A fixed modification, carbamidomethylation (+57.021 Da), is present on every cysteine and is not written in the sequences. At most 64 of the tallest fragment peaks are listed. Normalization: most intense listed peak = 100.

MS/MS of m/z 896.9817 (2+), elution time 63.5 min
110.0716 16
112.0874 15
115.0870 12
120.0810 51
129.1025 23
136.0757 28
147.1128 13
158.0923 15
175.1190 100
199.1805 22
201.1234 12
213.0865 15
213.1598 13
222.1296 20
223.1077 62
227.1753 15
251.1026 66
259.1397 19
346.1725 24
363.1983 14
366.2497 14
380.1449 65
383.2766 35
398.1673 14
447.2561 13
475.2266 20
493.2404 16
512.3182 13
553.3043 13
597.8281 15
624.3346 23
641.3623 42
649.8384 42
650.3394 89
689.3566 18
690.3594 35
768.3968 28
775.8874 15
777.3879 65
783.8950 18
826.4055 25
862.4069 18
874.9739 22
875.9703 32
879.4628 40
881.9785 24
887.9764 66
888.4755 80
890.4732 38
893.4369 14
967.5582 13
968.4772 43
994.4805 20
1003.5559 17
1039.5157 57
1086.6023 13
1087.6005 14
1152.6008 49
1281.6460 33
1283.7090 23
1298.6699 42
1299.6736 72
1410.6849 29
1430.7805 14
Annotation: y1 at 175.1190, precursor-NH3++ at 888.4755, precursor-H2O++ at 887.9764, y11 at 1039.5157, immonium F at 120.0810, y12 at 1152.6008, y10 at 968.4772, b5 at 641.3623, b3 at 383.2766, y13 at 1281.6460, y14 at 1410.6849, y8 at 826.4055, y3-NH3 at 346.1725, b5-NH3 at 624.3346, a2 at 199.1805, y2-NH3 at 259.1397, y15++ at 783.8950, y4-NH3 at 493.2404, b12-H2O++ at 597.8281, y1-NH3 at 158.0923, b2 at 227.1753, immonium R-NH3 at 112.0874, b3-NH3 at 366.2497, y3 at 363.1983, b4 at 512.3182, b9 at 967.5582
Rank 1: LLREELAAASSAAFSTR
Estimated confidence: near certain, 99%
Also possible: none close
Molecular formula: C77H129N23O26
Calculated mass: 1791.9479 Da
Error: +0.5 ppm
Cleavages seen: 9 of 16
Neutral mass: 1791.949 Da

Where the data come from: Sample from Homo sapiens. Sample conditions: material: kidney tissue; method: LC-MS/MS, Q Exactive HF. For digestion, trypsin was used. Fragmentation by HCD.